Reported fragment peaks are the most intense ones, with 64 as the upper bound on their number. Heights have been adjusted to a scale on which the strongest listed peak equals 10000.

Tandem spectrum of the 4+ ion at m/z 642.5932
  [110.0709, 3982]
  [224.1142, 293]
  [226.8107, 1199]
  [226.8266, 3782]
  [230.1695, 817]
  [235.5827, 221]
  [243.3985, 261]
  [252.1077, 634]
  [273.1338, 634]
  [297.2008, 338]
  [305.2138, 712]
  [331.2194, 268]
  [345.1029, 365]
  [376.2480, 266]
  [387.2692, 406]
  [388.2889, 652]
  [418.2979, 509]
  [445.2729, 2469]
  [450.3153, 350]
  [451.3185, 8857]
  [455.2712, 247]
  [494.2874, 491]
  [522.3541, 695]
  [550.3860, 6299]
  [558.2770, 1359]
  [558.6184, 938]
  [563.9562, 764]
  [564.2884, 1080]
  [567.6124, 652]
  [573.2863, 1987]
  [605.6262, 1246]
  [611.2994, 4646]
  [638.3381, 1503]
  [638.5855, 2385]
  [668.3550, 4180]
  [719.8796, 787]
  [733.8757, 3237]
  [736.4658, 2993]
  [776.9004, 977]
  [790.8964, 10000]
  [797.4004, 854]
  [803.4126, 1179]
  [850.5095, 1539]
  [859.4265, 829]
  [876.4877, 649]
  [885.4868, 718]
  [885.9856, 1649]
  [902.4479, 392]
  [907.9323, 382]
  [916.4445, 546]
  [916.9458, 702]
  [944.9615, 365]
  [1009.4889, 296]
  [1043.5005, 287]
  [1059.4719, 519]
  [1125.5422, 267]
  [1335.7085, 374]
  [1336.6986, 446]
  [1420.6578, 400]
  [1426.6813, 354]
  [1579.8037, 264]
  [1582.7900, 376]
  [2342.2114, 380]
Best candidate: (tmtpro)-ISRLDSETEMNHNWVK(tmtpro)
ID confidence: very high, 99%
Alternative assignments: none found
Mods: a TMTpro tag on the N-terminus and a TMTpro tag on K16
Molecular formula: C99[13C]14H181N27[15N]4O34S
Calculated mass: 2566.3459 Da
Bonds covered: 10 of 15
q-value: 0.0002
Protein match: RNA polymerase sigma factor SigA (rpoD, Q6MR57)
Measured neutral mass: 2566.344 Da
Peaks accounted for:
110.0709,imm H
224.1142,NH-CO internal
252.1077,NH internal
305.2138,cleaved tag
331.2194,b3^2+
418.2979,b1
445.2729,b5^2+
451.3185,y1
494.2874,y5^2+
550.3860,y2
573.2863,b12^3+
611.2994,b13^3+
638.3381,prec-NH3^4+
638.5855,prec-NH3^4+ isotope
668.3550,b9^2+
733.8757,b10^2+
736.4658,y3
790.8964,b11^2+
850.5095,y4
859.4265,b12^2+
907.9323,b13-NH3^2+
916.4445,b13^2+
916.9458,b13^2+ isotope
944.9615,y13-H2O^2+
1009.4889,b14^2+
1335.7085,b9

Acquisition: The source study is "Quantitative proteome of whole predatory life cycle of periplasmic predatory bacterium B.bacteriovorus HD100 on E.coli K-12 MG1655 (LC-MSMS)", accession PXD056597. Sample from Bdellovibrio bacteriovorus HD100. Sample details: strain: HD100 and K-12 MG1655; material: cell pellet; genotype: wild type; medium: Ca/HEPES buffer. For digestion, trypsin was used. The mass spectrometer used for acquisition was Orbitrap Fusion Lumos.